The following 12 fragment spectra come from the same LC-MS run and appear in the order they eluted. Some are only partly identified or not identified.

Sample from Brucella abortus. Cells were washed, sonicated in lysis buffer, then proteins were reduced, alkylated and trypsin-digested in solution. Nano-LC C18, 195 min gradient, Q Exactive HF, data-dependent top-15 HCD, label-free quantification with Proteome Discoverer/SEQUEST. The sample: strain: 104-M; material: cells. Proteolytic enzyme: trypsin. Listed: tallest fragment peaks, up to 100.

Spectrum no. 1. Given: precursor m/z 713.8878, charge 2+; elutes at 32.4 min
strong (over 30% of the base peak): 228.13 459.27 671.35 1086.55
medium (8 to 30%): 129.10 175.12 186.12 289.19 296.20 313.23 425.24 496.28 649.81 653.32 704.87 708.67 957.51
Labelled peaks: 175.12 y1; 459.27 y4; 671.35 y6; 957.51 y9; 1086.55 y10; 228.13 b3; 186.12 GK internal
Best match: GGLIETGKPN[Deamidated]NLGR, 85%; alternatively anything else, 15%
Matched intensity: 64%
Bonds covered: 6 of 13
Stretches of unproven order: G1-L3, T6-K8, P9-N10, N11-G13

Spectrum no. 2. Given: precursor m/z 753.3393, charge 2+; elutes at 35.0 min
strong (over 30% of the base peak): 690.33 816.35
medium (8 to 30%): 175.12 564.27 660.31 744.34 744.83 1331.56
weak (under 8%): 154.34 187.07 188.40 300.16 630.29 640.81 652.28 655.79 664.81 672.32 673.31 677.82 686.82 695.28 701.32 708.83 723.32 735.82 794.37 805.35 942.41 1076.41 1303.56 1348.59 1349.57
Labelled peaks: 175.12 y1; 690.33 y6; 805.35 y7; 942.41 y8; 660.31 y11^2+; 187.07 b2; 300.16 b3; 564.27 b5; 701.32 b6; 816.35 b7; 1331.56 b12; 672.32 y6-H2O; 1076.41 y9-NH3; 1303.56 a12; 744.83 precursor-NH3^2+
Best match: GEILEHDPMASER, carrying a sodium ion in place of a proton (+21.982 Da) at an undetermined site, 90%

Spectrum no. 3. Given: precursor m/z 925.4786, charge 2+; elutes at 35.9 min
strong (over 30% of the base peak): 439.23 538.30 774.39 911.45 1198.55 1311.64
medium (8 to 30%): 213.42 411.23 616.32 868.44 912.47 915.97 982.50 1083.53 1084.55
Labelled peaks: 616.32 y6; 774.39 y8; 911.45 y9; 1083.53 y11; 1198.55 y12; 1311.64 y13; 868.44 y17^2+; 439.23 b4; 538.30 b5; 411.23 a4; 915.97 precursor-H2O^2+
Best match: LSTHVLDTAHGTPAAAMR with an M+1 precursor, 99%
Matched intensity: 85%
Bonds covered: 8 of 17
Stretches of unproven order: S2-H4, T8-A9, G11-T12, P13-R18

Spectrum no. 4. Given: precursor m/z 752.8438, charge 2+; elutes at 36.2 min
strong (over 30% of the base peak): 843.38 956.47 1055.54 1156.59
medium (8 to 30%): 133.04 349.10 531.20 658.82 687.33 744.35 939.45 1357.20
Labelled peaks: 843.38 y8; 956.47 y9; 1055.54 y10; 1156.59 y11; 658.82 y12^2+; 687.33 y13^2+; 349.10 b3; 939.45 y9-NH3; 531.20 b5-H2O; 133.04 immonium C(cam)
Best match: MGC[Carbamidomethyl]TVITTVGSNDK with a sodium ion in place of a proton (+21.982 Da) (unlocalised), 40%; alternatively anything else, 60%

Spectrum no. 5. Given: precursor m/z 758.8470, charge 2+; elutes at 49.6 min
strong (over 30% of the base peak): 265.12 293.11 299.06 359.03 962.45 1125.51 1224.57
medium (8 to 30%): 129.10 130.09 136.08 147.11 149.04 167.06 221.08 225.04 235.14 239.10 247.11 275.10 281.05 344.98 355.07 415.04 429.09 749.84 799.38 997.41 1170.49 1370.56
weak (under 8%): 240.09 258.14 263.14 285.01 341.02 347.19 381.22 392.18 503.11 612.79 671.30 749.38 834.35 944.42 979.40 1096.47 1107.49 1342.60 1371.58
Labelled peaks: 147.11 y1; 347.19 y3; 799.38 y7; 962.45 y8; 1125.51 y9; 1224.57 y10; 612.79 y10^2+; 293.11 b2; 392.18 b3; 1170.49 b9; 1370.56 b11; 129.10 y1-H2O; 130.09 y1-NH3; 258.14 y2-H2O; 944.42 y8-H2O; 1107.49 y9-H2O; 275.10 b2-H2O; 265.12 a2; 749.84 precursor-H2O^2+; 235.14 YV-CO internal; 263.14 YV internal; 136.08 immonium Y
Best match: EYVYYSLTEAEK + a sodium ion in place of a proton (+21.982 Da) (site open), 90%

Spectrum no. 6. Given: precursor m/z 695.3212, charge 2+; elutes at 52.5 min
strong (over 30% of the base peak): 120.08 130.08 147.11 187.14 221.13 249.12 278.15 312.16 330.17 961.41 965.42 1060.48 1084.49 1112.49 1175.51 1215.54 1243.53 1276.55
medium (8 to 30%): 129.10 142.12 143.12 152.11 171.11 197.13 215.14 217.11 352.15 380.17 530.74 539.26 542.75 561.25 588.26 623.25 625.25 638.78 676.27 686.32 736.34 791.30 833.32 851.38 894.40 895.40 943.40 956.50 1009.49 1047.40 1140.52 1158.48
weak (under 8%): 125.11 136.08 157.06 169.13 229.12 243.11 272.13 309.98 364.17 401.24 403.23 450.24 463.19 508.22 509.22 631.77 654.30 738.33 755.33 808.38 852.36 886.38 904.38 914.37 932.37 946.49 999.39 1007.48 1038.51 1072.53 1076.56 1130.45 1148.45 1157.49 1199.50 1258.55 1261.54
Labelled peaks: 147.11 y1; 278.15 y2; 539.26 y4; 654.30 y5; 791.30 y6; 904.38 y7; 961.41 y8; 1060.48 y9; 530.74 y9^2+; 1175.51 y10; 588.26 y10^2+; 1276.55 y11; 638.78 y11^2+; 215.14 b2; 330.17 b3; 736.34 b7; 851.38 b8; 965.42 b9; 1112.49 b10; 1243.53 b11; 129.10 y1-H2O; 886.38 y7-H2O; 943.40 y8-H2O; 1157.49 y10-H2O; 1158.48 y10-NH3; 1258.55 y11-H2O; 197.13 b2-H2O; 312.16 b3-H2O; 1084.49 a10; 1215.54 a11; 686.32 precursor-H2O^2+; 143.12 GI-CO internal; 171.11 GI internal; 272.13 DVG internal; 120.08 immonium F
Best match: LTDVGIDDNFMK plus a sodium ion in place of a proton (+21.982 Da), site not determined, 90%

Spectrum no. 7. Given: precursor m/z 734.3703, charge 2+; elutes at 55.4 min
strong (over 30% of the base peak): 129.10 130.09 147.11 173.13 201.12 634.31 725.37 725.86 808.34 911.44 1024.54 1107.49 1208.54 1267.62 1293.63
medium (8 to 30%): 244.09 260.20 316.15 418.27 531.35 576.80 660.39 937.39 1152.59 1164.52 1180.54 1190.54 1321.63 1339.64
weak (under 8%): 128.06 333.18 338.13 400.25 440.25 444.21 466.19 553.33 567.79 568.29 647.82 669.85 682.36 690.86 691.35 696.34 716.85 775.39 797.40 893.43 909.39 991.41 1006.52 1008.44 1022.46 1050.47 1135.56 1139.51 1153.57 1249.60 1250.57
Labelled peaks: 147.11 y1; 260.20 y2; 418.27 y4; 531.35 y5; 660.39 y6; 797.40 y7; 911.44 y8; 1024.54 y9; 1152.59 y10; 576.80 y10^2+; 1267.62 y11; 634.31 y11^2+; 201.12 b2; 316.15 b3; 444.21 b4; 808.34 b7; 937.39 b8; 1050.47 b9; 1107.49 b10; 1208.54 b11; 1321.63 b12; 129.10 y1-H2O; 130.09 y1-NH3; 400.25 y4-H2O; 893.43 y8-H2O; 1006.52 y9-H2O; 1135.56 y10-NH3; 567.79 y10-H2O^2+; 568.29 y10-NH3^2+; 1249.60 y11-H2O; 1190.54 b11-H2O; 173.13 a2; 1180.54 a11; 1293.63 a12; 725.37 precursor-H2O^2+; 725.86 precursor-NH3^2+; 244.09 DQ internal
Best match: SLDQLNDELGTLK with a sodium ion in place of a proton (+21.982 Da) (unlocalised), 90%

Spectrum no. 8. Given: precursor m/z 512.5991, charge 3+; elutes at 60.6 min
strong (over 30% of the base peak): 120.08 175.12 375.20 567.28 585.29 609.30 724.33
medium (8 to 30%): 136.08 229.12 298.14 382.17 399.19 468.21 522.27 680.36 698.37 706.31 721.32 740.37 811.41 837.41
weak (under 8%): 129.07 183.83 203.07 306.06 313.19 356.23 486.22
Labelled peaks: 175.12 y1; 375.20 y3; 522.27 y4; 609.30 y5; 724.33 y6; 837.41 y7; 399.19 b4; 486.22 b5; 585.29 b6; 698.37 b7; 706.31 y6-H2O; 468.21 b5-H2O; 567.28 b6-H2O; 680.36 b7-H2O; 203.07 DS internal; 229.12 ID internal; 298.14 PAE internal; 120.08 immonium F
Best match: TPAESVLIDSFAER with an M+1 precursor, 99%
Matched intensity: 87%
Bonds covered: 9 of 13
Stretches of unproven order: T1-E4, A12-E13

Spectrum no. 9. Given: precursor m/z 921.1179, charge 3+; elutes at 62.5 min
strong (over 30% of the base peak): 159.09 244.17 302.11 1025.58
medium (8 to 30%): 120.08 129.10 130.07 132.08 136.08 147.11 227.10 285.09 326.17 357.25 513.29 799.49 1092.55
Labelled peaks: 147.11 y1; 244.17 y2; 357.25 y3; 799.49 y7; 1025.58 y9; 513.29 y9^2+; 302.11 b2; 129.10 y1-H2O; 227.10 PE internal; 326.17 PEV internal; 136.08 immonium Y; 159.09 immonium W
Best match: WDYNSLADRDTLN[Deamidated]GNPEVETIIPK, 55%; alternatively WDYNSLADRDTLNGN[Deamidated]PEVETIIPK, 25%; alternatively WDYN[Deamidated]SLADRDTLNGNPEVETIIPK, 10%

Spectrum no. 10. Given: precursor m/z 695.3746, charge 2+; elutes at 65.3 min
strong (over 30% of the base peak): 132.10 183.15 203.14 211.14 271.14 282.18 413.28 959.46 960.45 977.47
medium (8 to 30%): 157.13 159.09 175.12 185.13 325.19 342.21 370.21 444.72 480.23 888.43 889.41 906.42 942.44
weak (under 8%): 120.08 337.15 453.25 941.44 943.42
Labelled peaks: 132.10 y1; 203.14 y2; 413.28 y4; 271.14 b3; 370.21 b4; 906.42 b9; 977.47 b10; 185.13 y2-H2O; 453.25 b5-H2O; 888.43 b9-H2O; 889.41 b9-NH3; 959.46 b10-H2O; 960.45 b10-NH3; 342.21 a4; 183.15 PL-CO internal; 211.14 PL internal; 282.18 APL internal; 120.08 immonium F
Best match: VGNVTFSNSAPLAL, 90%
Matched intensity: 86%
Bonds covered: 6 of 13
Stretches of unproven order: V1-N3, T5-S9, P11-L12

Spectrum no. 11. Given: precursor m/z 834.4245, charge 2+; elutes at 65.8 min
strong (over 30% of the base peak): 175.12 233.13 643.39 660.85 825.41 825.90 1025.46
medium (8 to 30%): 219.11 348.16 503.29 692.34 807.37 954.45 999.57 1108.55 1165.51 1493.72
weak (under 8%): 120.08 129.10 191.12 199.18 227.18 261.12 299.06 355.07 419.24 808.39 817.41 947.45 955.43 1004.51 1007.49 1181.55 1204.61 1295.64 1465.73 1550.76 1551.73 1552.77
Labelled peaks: none
Best match: none found

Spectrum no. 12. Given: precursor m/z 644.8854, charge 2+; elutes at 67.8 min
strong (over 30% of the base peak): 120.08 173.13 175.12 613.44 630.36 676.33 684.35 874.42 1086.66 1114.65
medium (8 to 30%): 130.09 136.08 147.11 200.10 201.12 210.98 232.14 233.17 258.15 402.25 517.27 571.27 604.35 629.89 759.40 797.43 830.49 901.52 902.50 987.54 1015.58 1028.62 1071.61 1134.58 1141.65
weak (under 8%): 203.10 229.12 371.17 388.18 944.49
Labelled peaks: 175.12 y1; 613.44 y5; 201.12 b2; 258.15 b3; 676.33 b7; 902.50 b9; 1015.58 b10; 1114.65 b11; 901.52 y8-NH3; 1071.61 y10-NH3; 173.13 a2; 1086.66 a11
Best match: SIGIAPDILLVR with a sodium ion in place of a proton (+21.982 Da); the site is not settled, 90%